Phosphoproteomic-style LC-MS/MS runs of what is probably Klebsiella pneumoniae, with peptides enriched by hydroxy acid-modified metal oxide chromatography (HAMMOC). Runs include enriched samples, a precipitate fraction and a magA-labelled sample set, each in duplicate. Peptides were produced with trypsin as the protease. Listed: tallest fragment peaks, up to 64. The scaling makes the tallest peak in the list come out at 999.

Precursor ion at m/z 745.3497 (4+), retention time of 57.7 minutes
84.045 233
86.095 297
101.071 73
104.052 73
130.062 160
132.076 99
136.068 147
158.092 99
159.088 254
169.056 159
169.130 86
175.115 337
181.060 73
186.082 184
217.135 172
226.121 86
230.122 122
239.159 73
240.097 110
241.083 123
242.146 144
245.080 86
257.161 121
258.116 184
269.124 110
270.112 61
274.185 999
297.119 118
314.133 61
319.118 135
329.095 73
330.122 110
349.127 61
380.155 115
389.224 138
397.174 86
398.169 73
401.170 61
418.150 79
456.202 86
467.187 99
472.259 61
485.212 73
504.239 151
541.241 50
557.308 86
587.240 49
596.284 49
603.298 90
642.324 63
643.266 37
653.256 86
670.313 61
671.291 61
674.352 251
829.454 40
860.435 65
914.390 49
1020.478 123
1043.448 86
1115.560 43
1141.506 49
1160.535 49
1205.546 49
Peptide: QGTQSWKDEVLMIQEGQC[Carbamidomethyl]WAVDDVR, probability 90%
Mods: carbamidomethylation on C18
Elemental formula: C127H196N36O43S2
Calculated mass: 2977.3698 Da
Precursor error: -0.0 ppm
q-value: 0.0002
Measured neutral mass: 2977.370 Da
Ion assignments: 175.12 -> y1 +R, 274.19 -> y2 +V, 389.22 -> y3 +D, 504.24 -> y4 +D, 603.30 -> y5 +V, 674.35 -> y6 +A, 860.44 -> y7 +W, 1020.48 -> y8 +C[Carbamidomethyl], 1205.55 -> y10 +GQ, 186.08 -> b2 +QG, 257.16 -> y2-NH3, 169.06 -> b2-NH3, 269.12 -> b3-H2O, 270.11 -> b3-NH3, 397.17 -> b4-H2O, 398.17 -> b4-NH3, 485.21 -> b5-NH3, 670.31 -> b6-H2O, 671.29 -> b6-NH3, 914.39 -> b8-NH3, 1043.45 -> b9-NH3, 1141.51 -> b10-H2O, 101.07 -> a1, 158.09 -> a2, 242.15 -> int. IQ, 245.08 -> int. DE, 401.17 -> int. AVDD, 418.15 -> int. C[Carbamidomethyl]WA, 84.05 -> Imm-E-H2O, 86.10 -> Imm-L/I, 104.05 -> Imm-M